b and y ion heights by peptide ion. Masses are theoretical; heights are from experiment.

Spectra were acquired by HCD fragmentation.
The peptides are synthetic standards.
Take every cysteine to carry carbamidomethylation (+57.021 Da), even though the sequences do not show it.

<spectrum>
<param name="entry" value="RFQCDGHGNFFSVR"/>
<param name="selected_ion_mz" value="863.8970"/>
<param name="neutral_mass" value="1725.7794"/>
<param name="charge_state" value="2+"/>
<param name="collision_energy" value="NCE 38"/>
<Mz>707.293 1020.501 175.119 536.723 610.257 479.701 451.190 826.421 764.314 361.219 592.266 958.395 963.480 1135.528 432.235 1570.686 1295.559 274.187 304.177 508.288 1552.675 1072.438</Mz>
<rel>100 100 90 77 40 38 29 24 21 15 14 14 13 13 12 12 11 10 10 10 10 8</rel>
<label>"b5" "y9" "y1" "b9^2+" "b10^2+" "b8^2+" "b7^2+" "y7" "b6" "y3" "b4" "b8" "y8" "y10" "b3" "y13" "y11" "y2" "b2" "y4" "b13" "b9"</label>
</spectrum>

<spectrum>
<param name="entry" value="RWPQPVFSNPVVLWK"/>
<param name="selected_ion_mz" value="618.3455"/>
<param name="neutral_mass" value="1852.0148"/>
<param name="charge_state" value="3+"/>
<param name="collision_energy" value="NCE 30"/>
<Mz>568.299 741.466 1089.609 764.420 284.653 333.180 942.541 371.237 855.509 446.276 545.345 147.113 382.714 343.188 456.248 911.489 1112.564 998.521 499.764 643.369 644.413 220.624 428.258 556.785 654.846 1188.678 1285.730</Mz>
<rel>100 38 34 29 27 19 17 13 11 10 8 7 7 6 6 6 6 4 3 3 3 2 2 2 2 2 2</rel>
<label>"b4" "y6" "y9" "b6" "b4^2+" "b5^2+" "y8" "y6^2+" "y7" "y3" "y4" "y1" "b6^2+" "b2" "b7^2+" "b7" "b9" "b8" "b8^2+" "y11^2+" "y5" "b3^2+" "y7^2+" "b9^2+" "b11^2+" "y10" "y11"</label>
</spectrum>

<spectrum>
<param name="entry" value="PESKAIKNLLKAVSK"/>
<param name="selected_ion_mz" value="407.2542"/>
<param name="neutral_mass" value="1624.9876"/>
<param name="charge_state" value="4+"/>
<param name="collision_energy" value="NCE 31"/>
<Mz>404.250 234.145 532.345 147.113 491.290 227.103 333.213 500.829 467.305 434.748 510.319 547.832 592.890 377.727 431.934 513.267 626.351 645.429 436.782 408.255 442.230 314.135 557.371 266.676 872.556 257.137 334.222 395.596 464.957 493.968 202.629 313.679 438.294 647.398 754.446 758.513 221.618 323.218 379.760 611.880 656.937 981.573 371.917 1000.651</Mz>
<rel>100 83 65 46 46 39 35 31 28 22 20 20 20 17 17 17 17 17 15 13 13 11 11 9 9 7 7 7 7 7 6 6 6 6 6 6 4 4 4 4 4 4 2 2</rel>
<label>"y4" "y2" "y5" "y1" "b9^2+" "b2" "y3" "y9^2+" "y13^3+" "b8^2+" "y14^3+" "b10^2+" "y11^2+" "b7^2+" "b12^3+" "b5" "b6" "y6" "y8^2+" "b11^3+" "b4" "b3" "y10^2+" "y5^2+" "y8" "b5^2+" "y9^3+" "y11^3+" "b13^3+" "b14^3+" "y4^2+" "b6^2+" "y12^3+" "b12^2+" "b7" "y7" "b4^2+" "y6^2+" "y7^2+" "b11^2+" "y12^2+" "b9" "y10^3+" "y9"</label>
</spectrum>

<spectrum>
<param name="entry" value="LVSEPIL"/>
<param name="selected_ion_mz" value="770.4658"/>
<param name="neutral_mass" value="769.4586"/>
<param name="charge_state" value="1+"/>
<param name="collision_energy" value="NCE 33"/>
<Mz>342.239 213.160 245.186 300.192 429.234 526.287 471.281 639.371</Mz>
<rel>100 22 14 10 6 4 2 2</rel>
<label>"y3" "b2" "y2" "b3" "b4" "b5" "y4" "b6"</label>
</spectrum>

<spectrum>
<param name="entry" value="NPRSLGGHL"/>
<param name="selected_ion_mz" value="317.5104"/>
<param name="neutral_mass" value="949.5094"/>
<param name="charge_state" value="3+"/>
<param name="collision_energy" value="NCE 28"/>
<Mz>383.204 568.320 418.741 269.161 326.182 368.204 370.214 410.215 132.102 192.106 583.320 455.236 496.288 682.363</Mz>
<rel>100 36 32 31 12 7 6 6 5 5 5 4 4 2</rel>
<label>"y4" "b5" "y8^2+" "y2" "y3" "b3" "y7^2+" "b8^2+" "y1" "y4^2+" "y6" "b4" "y5" "b7"</label>
</spectrum>

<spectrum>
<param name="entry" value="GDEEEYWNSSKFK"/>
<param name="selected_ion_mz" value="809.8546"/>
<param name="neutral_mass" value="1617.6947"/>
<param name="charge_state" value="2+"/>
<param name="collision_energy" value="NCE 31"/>
<Mz>896.462 1059.526 710.383 1188.568 173.056 302.098 294.181 596.340 431.141 147.113 1317.611 509.308 723.830 422.276 560.183 723.247 659.309 909.326 781.344 448.735 594.788 530.267</Mz>
<rel>100 86 69 55 47 38 37 33 25 24 21 20 20 17 16 11 9 8 7 6 6 5</rel>
<label>"y7" "y8" "y6" "y9" "b2" "b3" "y2" "y5" "b4" "y1" "y10" "y4" "y11^2+" "y3" "b5" "b6" "y10^2+" "b7" "y12^2+" "y7^2+" "y9^2+" "y8^2+"</label>
</spectrum>

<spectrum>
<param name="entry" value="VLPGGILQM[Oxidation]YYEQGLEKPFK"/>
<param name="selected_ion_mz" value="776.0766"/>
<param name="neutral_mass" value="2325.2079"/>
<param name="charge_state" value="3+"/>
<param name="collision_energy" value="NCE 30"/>
<Mz>1057.535 391.234 818.477 1075.578 213.160 519.329 895.445 1009.009 1238.642 648.372 946.536 761.456 1401.705 147.113 980.498 294.181 619.824 774.874 838.903 473.771 701.356 381.231 409.742 1548.740 538.293 968.498</Mz>
<rel>100 62 50 29 27 25 25 25 21 19 19 12 12 10 10 8 8 8 8 6 6 4 4 4 2 2</rel>
<label>"y18^2+" "y3" "y7" "y9" "b2" "y4" "y14^2+" "y17^2+" "y10" "y5" "y8" "y6" "y11" "y1" "y16^2+" "y2" "y10^2+" "y12^2+" "y13^2+" "y8^2+" "y11^2+" "y6^2+" "y7^2+" "y12" "y9^2+" "b17^2+"</label>
</spectrum>

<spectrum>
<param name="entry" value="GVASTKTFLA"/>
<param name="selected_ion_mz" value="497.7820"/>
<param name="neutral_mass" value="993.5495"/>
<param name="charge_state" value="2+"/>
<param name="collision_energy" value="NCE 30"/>
<Mz>157.097 838.467 767.430 792.425 228.134 203.139 680.398 579.350 645.357 905.509 315.166 384.219 544.309 350.207 416.214 451.255</Mz>
<rel>100 81 43 41 27 24 23 18 13 9 7 7 3 2 2 2</rel>
<label>"b2" "y8" "y7" "b8" "b3" "y2" "y6" "y5" "b7" "b9" "b4" "y7^2+" "b6" "y3" "b5" "y4"</label>
</spectrum>